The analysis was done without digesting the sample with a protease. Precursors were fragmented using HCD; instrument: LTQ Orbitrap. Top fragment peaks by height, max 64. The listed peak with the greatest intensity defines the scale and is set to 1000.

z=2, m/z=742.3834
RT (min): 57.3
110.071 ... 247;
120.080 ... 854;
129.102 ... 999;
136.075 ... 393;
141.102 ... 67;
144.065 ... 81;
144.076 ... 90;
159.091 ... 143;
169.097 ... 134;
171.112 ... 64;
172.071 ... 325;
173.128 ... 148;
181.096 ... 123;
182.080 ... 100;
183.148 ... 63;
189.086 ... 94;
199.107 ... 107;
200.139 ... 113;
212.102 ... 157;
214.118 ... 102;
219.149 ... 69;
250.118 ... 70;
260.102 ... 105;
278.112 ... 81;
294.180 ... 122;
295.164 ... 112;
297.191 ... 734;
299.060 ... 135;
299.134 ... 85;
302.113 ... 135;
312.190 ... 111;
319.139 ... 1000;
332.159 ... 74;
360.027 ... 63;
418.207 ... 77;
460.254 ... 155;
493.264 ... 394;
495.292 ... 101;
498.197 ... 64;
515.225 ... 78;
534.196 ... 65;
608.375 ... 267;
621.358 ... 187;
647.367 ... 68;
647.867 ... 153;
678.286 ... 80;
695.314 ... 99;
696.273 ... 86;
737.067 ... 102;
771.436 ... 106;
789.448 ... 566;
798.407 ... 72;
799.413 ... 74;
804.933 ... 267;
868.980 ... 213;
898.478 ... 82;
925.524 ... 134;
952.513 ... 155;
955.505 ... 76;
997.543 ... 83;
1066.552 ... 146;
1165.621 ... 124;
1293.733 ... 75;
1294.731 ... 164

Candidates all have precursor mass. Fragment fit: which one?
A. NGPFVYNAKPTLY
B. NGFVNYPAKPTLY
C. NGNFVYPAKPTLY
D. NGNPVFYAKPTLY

B; NGFVNYPAKPTLY. Series b and y, matched ions: 5 for A, 12 for B, 8 for C and 5 for D.

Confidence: secure, 99%
Ion assignments: b(3) at 319.139 | imm. F at 120.080 | internal PAK at 297.191 | y(7) at 789.448 | y(4) at 493.264 | imm. Y at 136.075 | b(2) at 172.071 | internal PAKPTL at 608.375 | y(5) at 621.358 | internal YPAK at 460.254 | y(8) at 952.513 | y(9) at 1066.552 | b(3)-NH3 at 302.113 | internal PA at 169.097 | y(10) at 1165.621 | internal PT-H2O at 181.096 | internal PTL-H2O at 294.180 | internal AK at 200.139 | y(2) at 295.164 | internal PTL at 312.190 | internal PT at 199.107 | y(7)-H2O at 771.436 | internal VN at 214.118 | internal PAKPT at 495.292 | y(1) at 182.080 | b(6) at 695.314 | a(2) at 144.076 | internal NY at 278.112 | b(6)-NH3 at 678.286 | b(5)-NH3 at 515.225 | b(4) at 418.207 | internal YPA at 332.159 | internal NY-CO at 250.118 | internal PA-CO at 141.102 | internal PT-CO at 171.112